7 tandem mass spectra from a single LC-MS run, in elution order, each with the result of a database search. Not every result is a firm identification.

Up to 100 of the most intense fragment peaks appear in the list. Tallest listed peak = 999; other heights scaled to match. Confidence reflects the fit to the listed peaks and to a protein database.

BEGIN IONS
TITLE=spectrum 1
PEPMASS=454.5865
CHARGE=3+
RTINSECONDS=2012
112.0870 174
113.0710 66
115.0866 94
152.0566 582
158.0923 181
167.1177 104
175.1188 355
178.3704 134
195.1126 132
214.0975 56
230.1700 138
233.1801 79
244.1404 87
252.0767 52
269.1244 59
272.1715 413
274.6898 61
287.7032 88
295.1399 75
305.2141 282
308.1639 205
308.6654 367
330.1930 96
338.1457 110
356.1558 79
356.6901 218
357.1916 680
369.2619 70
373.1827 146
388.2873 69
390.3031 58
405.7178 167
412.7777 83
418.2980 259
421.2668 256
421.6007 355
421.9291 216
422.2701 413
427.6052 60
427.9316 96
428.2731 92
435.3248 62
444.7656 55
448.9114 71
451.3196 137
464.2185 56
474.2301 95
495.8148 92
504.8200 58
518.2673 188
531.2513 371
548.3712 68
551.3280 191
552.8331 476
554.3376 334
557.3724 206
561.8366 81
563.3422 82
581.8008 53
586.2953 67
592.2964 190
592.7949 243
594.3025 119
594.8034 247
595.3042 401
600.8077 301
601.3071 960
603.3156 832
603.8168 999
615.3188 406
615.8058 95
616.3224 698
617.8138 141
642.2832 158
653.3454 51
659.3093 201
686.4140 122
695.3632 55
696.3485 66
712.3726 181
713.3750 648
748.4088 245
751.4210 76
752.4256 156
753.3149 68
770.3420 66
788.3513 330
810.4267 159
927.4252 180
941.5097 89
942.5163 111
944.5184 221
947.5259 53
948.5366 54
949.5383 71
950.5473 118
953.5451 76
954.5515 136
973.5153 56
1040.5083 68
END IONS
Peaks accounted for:
175.1188: y1 +R
244.1404: y2 +S(-h2o)
373.1827: y3 +E
474.2301: y4 +T
531.2513: y5 +G
659.3093: y6 +Q
788.3513: y7 +E
418.2980: b1 +(tmtpro)-L
287.7032: b2^2+ +R
444.7656: b5^2+ +EQG
158.0923: y1-NH3
356.1558: y3-NH3
642.2832: y6-NH3
770.3420: y7-H2O
927.4252: y8-NH3
464.2185: y8-NH3^2+
557.3724: b2-NH3
686.4140: b3-NH3
390.3031: a1
448.9114: parent-NH3^3+
112.0870: immonium R-NH3
305.2141: cleaved tag
Proposed peptide: (tmtpro)-LREQGTES(-h2o)R, 0.85
Monoisotopic mass: 1360.7384 Da; Matched intensity: 19%; Bonds covered: 8 of 8; Protein's organism: Mus musculus; Observed mass: 1360.738 Da

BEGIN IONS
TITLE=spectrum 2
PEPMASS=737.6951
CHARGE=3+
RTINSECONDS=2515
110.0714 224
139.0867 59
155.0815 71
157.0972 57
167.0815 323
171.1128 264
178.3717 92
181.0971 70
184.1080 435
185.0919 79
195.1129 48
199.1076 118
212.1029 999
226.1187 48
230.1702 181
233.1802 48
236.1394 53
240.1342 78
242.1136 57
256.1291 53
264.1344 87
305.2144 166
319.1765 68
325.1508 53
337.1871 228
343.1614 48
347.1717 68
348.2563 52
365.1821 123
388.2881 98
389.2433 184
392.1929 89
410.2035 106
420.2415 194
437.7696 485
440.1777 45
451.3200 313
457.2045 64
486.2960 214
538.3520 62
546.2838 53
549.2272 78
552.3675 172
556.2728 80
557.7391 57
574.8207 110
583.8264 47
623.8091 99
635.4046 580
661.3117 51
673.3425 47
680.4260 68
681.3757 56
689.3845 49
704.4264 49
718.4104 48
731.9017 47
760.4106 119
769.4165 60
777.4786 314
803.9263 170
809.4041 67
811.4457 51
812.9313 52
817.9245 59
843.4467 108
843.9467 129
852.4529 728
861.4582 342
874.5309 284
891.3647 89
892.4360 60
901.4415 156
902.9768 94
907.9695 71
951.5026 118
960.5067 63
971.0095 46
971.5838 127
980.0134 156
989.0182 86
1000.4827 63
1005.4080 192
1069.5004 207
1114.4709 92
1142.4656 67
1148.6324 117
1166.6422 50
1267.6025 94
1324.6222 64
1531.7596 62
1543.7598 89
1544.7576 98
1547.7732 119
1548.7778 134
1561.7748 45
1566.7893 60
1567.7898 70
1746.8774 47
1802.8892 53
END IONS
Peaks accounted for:
451.3200: y1 +K(tmtpro)
552.3675: y2 +T
680.4260: y3 +Q
777.4786: y4 +P
389.2433: y4^2+
874.5309: y5 +P
437.7696: y5^2+
971.5838: y6 +P
486.2960: y6^2+
1566.7893: y11
420.2415: b1 +(tmtpro)-N(deam)
1548.7778: y11-H2O
546.2838: b3-H3PO4
661.3117: b4-H3PO4
110.0714: immonium H
305.2144: cleaved tag
1567.7898: y11 isotope
Proposed peptide: (tmtpro)-N(deam)GS(ph)DDNNHPPPQTK(tmtpro) picked at isotope +1, 0.90
Monoisotopic mass: 2209.0298 Da; Matched intensity: 24%; Bonds covered: 8 of 13; Protein's organism: Mus musculus; Observed mass: 2210.063 Da (M+1 peak)

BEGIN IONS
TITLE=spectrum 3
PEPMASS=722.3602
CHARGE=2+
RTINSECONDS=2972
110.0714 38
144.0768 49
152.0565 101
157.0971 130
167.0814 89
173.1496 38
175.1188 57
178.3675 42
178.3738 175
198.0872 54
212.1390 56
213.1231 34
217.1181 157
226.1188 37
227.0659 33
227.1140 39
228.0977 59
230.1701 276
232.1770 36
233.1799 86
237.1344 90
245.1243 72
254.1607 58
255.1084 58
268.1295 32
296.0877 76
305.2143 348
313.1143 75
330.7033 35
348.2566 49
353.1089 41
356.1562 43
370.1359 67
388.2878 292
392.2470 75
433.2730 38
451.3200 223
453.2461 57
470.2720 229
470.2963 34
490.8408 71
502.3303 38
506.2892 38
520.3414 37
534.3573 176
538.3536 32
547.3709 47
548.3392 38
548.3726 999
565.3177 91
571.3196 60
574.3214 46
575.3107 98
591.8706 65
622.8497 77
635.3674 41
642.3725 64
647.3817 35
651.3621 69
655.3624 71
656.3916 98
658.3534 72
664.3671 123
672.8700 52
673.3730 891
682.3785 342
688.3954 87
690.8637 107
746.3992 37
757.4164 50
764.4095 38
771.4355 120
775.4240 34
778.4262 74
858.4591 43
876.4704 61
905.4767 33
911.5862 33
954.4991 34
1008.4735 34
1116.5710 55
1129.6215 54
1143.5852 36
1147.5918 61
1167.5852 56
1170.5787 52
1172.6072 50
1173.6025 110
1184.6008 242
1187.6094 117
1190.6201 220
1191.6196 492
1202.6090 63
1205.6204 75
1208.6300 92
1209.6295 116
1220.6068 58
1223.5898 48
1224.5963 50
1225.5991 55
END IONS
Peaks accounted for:
217.1181: y2 +PT
470.2720: y4 +PR
571.3196: y5 +T
658.3534: y6 +S
771.4355: y7 +L
392.2470: b1 +(tmtpro)-S
506.2892: b2 +N
453.2461: y4-NH3
954.4991: y9-H3PO4
575.3107: b3-H3PO4
688.3954: b4-H3PO4
775.4240: b5-H3PO4
876.4704: b6-H3PO4
1129.6215: b8-H3PO4
565.3177: b8-H3PO4^2+
673.3730: parent-H3PO4^2+
305.2143: cleaved tag
Proposed peptide: (tmtpro)-SNS(ph)LSTPRPT, 0.99
Monoisotopic mass: 1442.7091 Da; Matched intensity: 24%; Bonds covered: 7 of 9; Protein's organism: Mus musculus; Observed mass: 1442.706 Da

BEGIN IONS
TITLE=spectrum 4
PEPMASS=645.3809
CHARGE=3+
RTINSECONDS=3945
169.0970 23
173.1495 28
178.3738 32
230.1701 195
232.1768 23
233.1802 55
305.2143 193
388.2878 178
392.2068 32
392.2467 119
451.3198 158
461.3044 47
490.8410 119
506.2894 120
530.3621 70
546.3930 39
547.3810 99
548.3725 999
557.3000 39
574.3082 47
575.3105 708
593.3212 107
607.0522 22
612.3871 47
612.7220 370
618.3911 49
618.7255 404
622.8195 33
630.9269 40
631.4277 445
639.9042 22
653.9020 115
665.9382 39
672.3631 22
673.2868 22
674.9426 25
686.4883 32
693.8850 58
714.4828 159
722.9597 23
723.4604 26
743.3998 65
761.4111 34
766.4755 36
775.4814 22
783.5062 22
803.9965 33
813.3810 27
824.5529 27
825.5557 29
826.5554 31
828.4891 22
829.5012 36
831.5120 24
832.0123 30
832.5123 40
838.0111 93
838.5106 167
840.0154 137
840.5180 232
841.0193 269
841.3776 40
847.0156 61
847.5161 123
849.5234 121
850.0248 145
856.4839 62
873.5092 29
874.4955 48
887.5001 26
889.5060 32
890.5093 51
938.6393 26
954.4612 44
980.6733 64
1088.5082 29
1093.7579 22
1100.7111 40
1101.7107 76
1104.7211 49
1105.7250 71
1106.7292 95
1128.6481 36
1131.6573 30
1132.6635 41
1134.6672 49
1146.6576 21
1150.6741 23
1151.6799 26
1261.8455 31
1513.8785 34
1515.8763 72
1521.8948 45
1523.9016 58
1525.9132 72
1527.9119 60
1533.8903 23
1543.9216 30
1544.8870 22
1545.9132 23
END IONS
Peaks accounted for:
451.3198: y1 +K(tmtpro)
548.3725: y2 +P
980.6733: y3 +K(tmtpro)
490.8410: y3^2+
1093.7579: y4 +L
547.3810: y4^2+
1261.8455: y6 +PA
631.4277: y6^2+
392.2467: b1 +(tmtpro)-S
506.2894: b2 +N
673.2868: b3 +S(ph)
841.3776: b5 +PA
954.4612: b6 +L
693.8850: b7^2+ +K(tmtpro)
530.3621: y2-H2O
665.9382: y7-H3PO4^2+
722.9597: y8-H3PO4^2+
575.3105: b3-H3PO4
672.3631: b4-H3PO4
743.3998: b5-H3PO4
856.4839: b6-H3PO4
813.3810: a5
612.7220: parent-H3PO4^3+
169.0970: int PA
546.3930: int LK(tmtpro)
714.4828: int PALK(tmtpro)
305.2143: cleaved tag
723.4604: y8-H3PO4^2+ isotope
Proposed peptide: (tmtpro)-SNS(ph)PALK(tmtpro)PK(tmtpro), 0.99
Monoisotopic mass: 1933.1219 Da; Matched intensity: 48%; Bonds covered: 7 of 8; Protein's organism: Mus musculus; Observed mass: 1933.121 Da

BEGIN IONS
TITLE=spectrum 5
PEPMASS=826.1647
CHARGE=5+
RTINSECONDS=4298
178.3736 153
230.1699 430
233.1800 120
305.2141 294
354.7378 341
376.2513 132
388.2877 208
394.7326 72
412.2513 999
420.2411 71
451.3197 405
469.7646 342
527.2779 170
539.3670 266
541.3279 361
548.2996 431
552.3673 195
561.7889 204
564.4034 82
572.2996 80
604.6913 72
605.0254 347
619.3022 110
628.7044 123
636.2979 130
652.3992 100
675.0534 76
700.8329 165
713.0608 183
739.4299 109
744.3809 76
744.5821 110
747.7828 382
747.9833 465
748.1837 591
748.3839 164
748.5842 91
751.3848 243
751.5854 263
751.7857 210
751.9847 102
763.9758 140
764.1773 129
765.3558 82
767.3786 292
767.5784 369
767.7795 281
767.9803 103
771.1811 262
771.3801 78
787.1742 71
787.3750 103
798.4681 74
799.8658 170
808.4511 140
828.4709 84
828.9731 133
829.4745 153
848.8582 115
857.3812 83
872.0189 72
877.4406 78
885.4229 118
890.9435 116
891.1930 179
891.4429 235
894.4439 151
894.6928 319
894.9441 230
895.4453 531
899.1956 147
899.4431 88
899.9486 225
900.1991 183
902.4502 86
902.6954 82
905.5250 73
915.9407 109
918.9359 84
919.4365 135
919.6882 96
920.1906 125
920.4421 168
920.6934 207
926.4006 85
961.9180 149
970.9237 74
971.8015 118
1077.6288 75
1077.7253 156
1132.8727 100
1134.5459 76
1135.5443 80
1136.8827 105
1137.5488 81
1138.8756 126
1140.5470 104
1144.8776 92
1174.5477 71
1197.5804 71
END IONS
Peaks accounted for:
451.3197: y1 +K(tmtpro)
552.3673: y2 +T
354.7378: y3^2+ +R
412.2513: y4^2+ +D
469.7646: y5^2+ +D
527.2779: y6^2+ +D
376.2513: b1 +(tmtpro)-A
548.2996: b3 +GD
541.3279: b5^2+ +TK(tmtpro)
605.0254: b9^3+
628.7044: b10^3+ +A
561.7889: y7-H3PO4^2+
619.3022: y8-H3PO4^2+
700.8329: y9-H3PO4^2+
765.3558: y10-H3PO4^2+
848.8582: y11-H3PO4^2+
305.2141: cleaved tag
Proposed peptide: (tmtpro)-AGDTK(tmtpro)PSK(tmtpro)DAS(ph)S(ph)DS(ph)EYDS(ph)DDDRTK(tmtpro), 0.30 / (tmtpro)-AGDTK(tmtpro)PS(ph)K(tmtpro)DAS(ph)SDS(ph)EYDS(ph)DDDRTK(tmtpro), 0.25 / (tmtpro)-AGDTK(tmtpro)PS(ph)K(tmtpro)DASS(ph)DS(ph)EYDS(ph)DDDRTK(tmtpro), 0.25
Observed mass: 4125.787 Da

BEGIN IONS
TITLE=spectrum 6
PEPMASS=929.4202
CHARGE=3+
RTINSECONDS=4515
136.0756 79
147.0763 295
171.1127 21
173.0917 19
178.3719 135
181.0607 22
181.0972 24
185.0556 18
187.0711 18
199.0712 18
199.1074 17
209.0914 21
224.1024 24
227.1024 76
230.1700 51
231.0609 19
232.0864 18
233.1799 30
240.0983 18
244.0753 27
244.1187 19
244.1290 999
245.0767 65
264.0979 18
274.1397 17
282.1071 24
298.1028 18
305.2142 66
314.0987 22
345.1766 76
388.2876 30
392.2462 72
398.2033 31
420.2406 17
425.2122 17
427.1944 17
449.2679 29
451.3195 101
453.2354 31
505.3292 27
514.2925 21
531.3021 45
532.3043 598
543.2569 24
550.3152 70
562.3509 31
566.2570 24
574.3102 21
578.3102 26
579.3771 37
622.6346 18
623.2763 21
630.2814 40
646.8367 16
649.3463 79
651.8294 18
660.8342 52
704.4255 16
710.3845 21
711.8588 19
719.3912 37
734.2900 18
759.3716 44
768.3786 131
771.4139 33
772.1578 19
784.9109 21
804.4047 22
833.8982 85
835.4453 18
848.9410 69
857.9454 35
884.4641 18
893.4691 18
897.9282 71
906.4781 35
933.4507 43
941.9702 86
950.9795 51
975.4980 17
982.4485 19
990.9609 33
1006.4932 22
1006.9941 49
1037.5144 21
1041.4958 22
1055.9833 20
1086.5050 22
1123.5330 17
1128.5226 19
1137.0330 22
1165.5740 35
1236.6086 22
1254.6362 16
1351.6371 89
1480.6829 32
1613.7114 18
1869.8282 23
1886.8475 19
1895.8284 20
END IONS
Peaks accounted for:
147.0763: y1 +Q
244.1290: y2 +P
345.1766: y3 +T
392.2462: b1 +(tmtpro)-S
449.2679: b2 +G
550.3152: b3 +T
660.8342: b10^2+
768.3786: b12^2+ +TN
833.8982: b13^2+ +M
897.9282: b14^2+ +Q
933.4507: b15^2+ +A
990.9609: b16^2+ +D
227.1024: y2-NH3
398.2033: y4-H2O
532.3043: b3-H2O
651.8294: b10-H2O^2+
719.3912: b12-H3PO4^2+
759.3716: b12-H2O^2+
784.9109: b13-H3PO4^2+
848.9410: b14-H3PO4^2+
884.4641: b15-H3PO4^2+
941.9702: b16-H3PO4^2+
982.4485: b16-NH3^2+
1006.4932: b17-H3PO4^2+
1086.5050: b18-H3PO4^2+
1137.0330: b19-H3PO4^2+
171.1127: int TP-CO
173.0917: int TA
181.0972: int TP-H2O
187.0711: int AD
199.1074: int TP
245.0767: int DE
274.1397: int TAT
305.2142: cleaved tag
1006.9941: b17-H3PO4^2+ isotope
Proposed peptide: (tmtpro)-SGTPPRPGS(ph)VTNMQADEC(cam)TATPQ, 0.55 / (tmtpro)-SGT(ph)PPRPGSVTNMQADEC(cam)TATPQ, 0.40 / (tmtpro)-SGTPPRPGSVT(ph)NMQADEC(cam)TATPQ, 0.05
Protein's organism: Mus musculus; Observed mass: 2785.239 Da

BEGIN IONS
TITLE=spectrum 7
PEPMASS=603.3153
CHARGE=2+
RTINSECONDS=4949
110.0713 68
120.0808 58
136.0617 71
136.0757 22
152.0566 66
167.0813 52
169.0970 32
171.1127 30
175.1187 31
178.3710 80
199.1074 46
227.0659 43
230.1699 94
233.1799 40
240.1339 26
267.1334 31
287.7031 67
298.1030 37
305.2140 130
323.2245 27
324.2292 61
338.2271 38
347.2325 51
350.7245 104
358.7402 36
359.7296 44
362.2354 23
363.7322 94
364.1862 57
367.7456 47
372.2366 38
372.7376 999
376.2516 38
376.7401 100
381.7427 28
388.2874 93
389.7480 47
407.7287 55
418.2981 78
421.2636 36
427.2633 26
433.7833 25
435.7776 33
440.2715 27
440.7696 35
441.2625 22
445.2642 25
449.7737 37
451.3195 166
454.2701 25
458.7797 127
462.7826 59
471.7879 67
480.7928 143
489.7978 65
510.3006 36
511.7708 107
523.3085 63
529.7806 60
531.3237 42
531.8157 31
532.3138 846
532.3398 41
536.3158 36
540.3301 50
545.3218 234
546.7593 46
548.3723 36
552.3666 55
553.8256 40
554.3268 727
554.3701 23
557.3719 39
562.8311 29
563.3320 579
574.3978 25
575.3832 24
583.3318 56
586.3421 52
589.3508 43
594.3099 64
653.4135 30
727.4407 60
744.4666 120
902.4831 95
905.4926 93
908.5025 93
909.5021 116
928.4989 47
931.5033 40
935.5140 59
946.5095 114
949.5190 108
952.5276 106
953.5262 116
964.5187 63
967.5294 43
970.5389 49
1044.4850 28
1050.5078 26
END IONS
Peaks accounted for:
267.1334: y2 +TF
364.1862: y3 +P
418.2981: b1 +(tmtpro)-I
574.3978: b2 +R
557.3719: b2-NH3
744.4666: b4-H3PO4
372.7376: b4-H3PO4^2+
421.2636: b5-H3PO4^2+
471.7879: b6-H3PO4^2+
511.7708: b6-H2O^2+
554.3268: parent-H3PO4^2+
594.3099: parent-H2O^2+
120.0808: immonium F
305.2140: cleaved tag
Proposed peptide: (tmtpro)-IRTS(ph)PTF, 0.98
Monoisotopic mass: 1204.6178 Da; Matched intensity: 29%; Bonds covered: 4 of 6; Protein's organism: Mus musculus; Observed mass: 1204.616 Da

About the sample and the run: The sample material stems from Mus musculus. Sample conditions: material: pancreas tissue; extract: phosphopeptide enrichment (Fe-NTA). Digested with trypsin. Peptides were fragmented with HCD and the spectra were recorded on Orbitrap Fusion Lumos.